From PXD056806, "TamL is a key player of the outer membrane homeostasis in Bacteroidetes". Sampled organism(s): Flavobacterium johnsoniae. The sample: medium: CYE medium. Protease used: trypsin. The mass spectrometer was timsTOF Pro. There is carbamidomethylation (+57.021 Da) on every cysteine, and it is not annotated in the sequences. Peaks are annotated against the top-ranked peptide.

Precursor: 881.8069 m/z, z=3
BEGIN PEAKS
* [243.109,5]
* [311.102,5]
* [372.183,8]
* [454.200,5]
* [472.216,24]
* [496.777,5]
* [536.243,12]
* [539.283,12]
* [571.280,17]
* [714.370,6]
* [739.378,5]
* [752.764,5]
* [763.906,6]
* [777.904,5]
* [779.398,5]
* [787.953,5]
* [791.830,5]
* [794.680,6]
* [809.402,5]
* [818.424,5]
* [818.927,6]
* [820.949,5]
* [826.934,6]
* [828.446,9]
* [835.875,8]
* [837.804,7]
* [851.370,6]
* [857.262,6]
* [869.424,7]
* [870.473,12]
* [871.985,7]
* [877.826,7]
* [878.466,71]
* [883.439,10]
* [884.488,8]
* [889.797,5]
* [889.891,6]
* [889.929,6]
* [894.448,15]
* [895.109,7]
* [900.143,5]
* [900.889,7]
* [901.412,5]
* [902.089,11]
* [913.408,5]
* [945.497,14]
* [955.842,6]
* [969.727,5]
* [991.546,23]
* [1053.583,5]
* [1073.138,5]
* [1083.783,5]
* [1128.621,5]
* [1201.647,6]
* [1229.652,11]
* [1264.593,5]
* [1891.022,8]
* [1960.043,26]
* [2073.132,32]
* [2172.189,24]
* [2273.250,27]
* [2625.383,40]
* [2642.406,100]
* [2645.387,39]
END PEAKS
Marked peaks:
| m/z | ion |
|---|---|
| 539.28 | y(5) |
| 878.47 | y(8) |
| 991.55 | y(9) |
| 1960.04 | y(18) |
| 2073.13 | y(19) |
| 2172.19 | y(20) |
| 2273.25 | y(21) |
| 1229.65 | y(23)++ |
| 243.11 | b(3) |
| 472.22 | b(5) |
| 571.28 | b(6) |
| 826.93 | b(16)++ |
| 1201.65 | y(11)-NH3 |
| 1128.62 | y(21)-NH3++ |
| 454.20 | b(5)-H2O |
| 818.42 | b(16)-NH3++ |
| 818.93 | b(16)-NH3++ isotope |
Best candidate: ANGQTVLAEGEKINQVLPLEGFSTK
ID confidence: 90%
Lower-ranked matches: none found
Modifications: none
Monoisotopic mass: 2642.3915 Da
Mass error: +2.8 ppm
Share of listed intensity explained: 39%